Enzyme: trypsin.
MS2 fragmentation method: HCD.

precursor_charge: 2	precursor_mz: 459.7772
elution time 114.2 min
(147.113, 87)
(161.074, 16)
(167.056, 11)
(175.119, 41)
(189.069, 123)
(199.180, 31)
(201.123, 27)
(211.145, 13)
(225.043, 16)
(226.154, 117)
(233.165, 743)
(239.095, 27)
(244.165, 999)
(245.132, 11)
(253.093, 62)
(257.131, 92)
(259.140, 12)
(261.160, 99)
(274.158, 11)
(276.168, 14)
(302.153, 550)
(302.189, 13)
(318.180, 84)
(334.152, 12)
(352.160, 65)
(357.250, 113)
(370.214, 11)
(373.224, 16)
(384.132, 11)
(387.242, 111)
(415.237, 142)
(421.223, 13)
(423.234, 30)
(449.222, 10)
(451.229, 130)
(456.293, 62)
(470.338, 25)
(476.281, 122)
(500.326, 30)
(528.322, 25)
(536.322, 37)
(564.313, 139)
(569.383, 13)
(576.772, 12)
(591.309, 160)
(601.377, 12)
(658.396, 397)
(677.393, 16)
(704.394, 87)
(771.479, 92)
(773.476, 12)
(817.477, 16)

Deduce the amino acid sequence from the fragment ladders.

With a charge of 2+, the precursor at m/z 459.7772 amounts to 917.540 Da as a neutral molecule.

With water plus a proton (19.018) as the starting point, the y ladder from the C-terminus reads:
y1 147.113: +128.095 = K
y2 244.165: +97.052 = P
y3 357.250: +113.085 = L/I
y4 470.338: +113.088 = L/I
y5 601.377: +131.039 = M
y6 658.396: +57.019 = G
y7 771.479: +113.083 = L/I
How far from the last y ion to MH+? 147.07 = F

b series | from N-terminus | start H+ (1.007):
b2 261.160: +260.153 = a gap consistent with F + L/I
b3 318.180: +57.020 = G
b4 449.222: +131.042 = M

Match: FLGMIIPK, calculated mass 917.541 Da. The ladders do not distinguish L from I.

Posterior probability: 99%
Fragment matches: 147.11 (y1) | 161.07 (internal GM-CO) | 189.07 (internal GM) | 211.15 (internal IP) | 226.15 (y2-H2O) | 233.17 (a2) | 244.17 (y2) | 245.13 (internal MI) | 261.16 (b2) | 302.15 (internal LGM) | 318.18 (b3) | 357.25 (y3) | 415.24 (internal LGMI) | 421.22 (a4) | 449.22 (b4) | 470.34 (y4) | 601.38 (y5) | 658.40 (y6) | 771.48 (y7)